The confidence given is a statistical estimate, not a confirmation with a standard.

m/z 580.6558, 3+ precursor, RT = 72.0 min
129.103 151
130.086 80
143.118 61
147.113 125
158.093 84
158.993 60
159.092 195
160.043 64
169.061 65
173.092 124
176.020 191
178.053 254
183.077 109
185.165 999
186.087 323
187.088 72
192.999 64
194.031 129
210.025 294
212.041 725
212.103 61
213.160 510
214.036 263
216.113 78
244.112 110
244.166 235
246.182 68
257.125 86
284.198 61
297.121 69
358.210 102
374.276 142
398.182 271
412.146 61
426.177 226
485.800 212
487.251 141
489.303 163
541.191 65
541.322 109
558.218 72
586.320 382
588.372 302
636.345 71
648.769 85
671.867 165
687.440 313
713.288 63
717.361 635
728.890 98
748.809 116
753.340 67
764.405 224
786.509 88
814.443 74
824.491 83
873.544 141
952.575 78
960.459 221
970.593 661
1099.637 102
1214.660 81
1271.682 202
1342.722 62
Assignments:
| m/z | ion |
|---|---|
| 129.103 | y1-H2O+ |
| 130.086 | y1-NH3+ |
| 147.113 | y1+ |
| 158.093 | int AN-CO |
| 185.165 | a2+ |
| 186.087 | int AN |
| 213.160 | b2+ |
| 246.182 | y2+ |
| 257.125 | int ANA |
| 284.198 | b3+ |
| 374.276 | y3+ |
| 485.800 | y9++ |
| 489.303 | y4+ |
| 541.322 | y10-H2O++ |
| 588.372 | y5+ |
| 636.345 | y12++ |
| 671.867 | y13++ |
| 687.440 | y6+ |
| 728.890 | y14++ |
| 753.340 | b8-NH3+ |
| 764.405 | y15++ |
| 786.509 | y7+ |
| 873.544 | y8+ |
| 952.575 | y9-H2O+ |
| 970.593 | y9+ |
| 1099.637 | y10+ |
| 1214.660 | y11+ |
| 1271.682 | y12+ |
| 1342.722 | y13+ |
Peptide candidates: {"IVANAGDEPSVVVDKVK": "very high, 99%"}
Molecular formula: C76H130N20O26 | Explained intensity: 50% | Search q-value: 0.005 | Observed mass: 1738.946 Da | Order not fixed by the main ion series: I1-V2

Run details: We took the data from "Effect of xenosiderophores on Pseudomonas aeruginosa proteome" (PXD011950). The sample material stems from Pseudomonas aeruginosa PAO1. Cells lysed by sonication; protein precipitated with ammonium acetate in methanol, reduced, alkylated and digested with trypsin; nanoLC-MS/MS on an EASY-nLC 1000 with a Q Exactive Plus, label-free shotgun proteomics. Experimental condition: strain: PAO1; material: cell lysate; medium: iron-starvation medium. Proteolysis: trypsin.